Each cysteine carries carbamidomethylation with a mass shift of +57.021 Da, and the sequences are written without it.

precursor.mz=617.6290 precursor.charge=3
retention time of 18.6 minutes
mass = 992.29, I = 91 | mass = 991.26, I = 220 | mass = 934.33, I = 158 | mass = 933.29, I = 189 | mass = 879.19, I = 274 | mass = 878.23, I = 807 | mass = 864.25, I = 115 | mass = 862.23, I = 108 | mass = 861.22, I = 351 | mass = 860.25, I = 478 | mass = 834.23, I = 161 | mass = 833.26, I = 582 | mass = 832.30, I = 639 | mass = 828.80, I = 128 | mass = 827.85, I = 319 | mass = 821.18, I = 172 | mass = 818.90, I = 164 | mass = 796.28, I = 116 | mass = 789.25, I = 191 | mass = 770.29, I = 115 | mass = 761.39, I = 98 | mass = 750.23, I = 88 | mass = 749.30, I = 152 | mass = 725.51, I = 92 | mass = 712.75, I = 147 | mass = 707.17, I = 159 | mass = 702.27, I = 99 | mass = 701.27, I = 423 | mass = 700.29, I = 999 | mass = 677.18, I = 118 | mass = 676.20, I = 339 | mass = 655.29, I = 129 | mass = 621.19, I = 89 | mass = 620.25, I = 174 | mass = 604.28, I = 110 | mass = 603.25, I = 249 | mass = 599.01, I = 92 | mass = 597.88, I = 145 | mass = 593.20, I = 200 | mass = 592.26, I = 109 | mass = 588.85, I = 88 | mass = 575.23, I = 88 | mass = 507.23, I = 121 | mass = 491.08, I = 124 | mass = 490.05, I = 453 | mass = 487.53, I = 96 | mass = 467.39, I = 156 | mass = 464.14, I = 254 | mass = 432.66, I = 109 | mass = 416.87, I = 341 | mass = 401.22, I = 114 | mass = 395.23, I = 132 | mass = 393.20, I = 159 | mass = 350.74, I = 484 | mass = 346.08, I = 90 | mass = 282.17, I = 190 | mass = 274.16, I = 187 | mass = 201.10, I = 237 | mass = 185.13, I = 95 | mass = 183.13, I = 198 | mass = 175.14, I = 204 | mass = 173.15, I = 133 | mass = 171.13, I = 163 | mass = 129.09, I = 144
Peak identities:
175.14  y1 +R
464.14  y4 +SAM
593.20  y5 +E
707.17  y6 +N
821.18  y7 +N
878.23  y8 +G
676.20  b6
789.25  b7 +L
395.23  b7^2
860.25  b8 +A
677.18  b6 isotope
879.19  y8 isotope
Best match: M[Oxidation]KGDLDLAIGNNESAMR (confidence 0.99)
Modified residues: oxidation on M1
Theoretical neutral mass: 1849.8662 Da
Source protein: Integrator complex subunit 8 (IntS8, A1ZAK1)
Protein's organism: Drosophila melanogaster

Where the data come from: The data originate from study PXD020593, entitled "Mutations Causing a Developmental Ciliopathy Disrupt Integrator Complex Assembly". The study covers Drosophila melanogaster and Homo sapiens. Recorded for this sample: strain: S2. Proteolytic enzyme: trypsin. Acquired on Orbitrap Fusion. The fragment scans are low resolution (about ±0.5 m/z).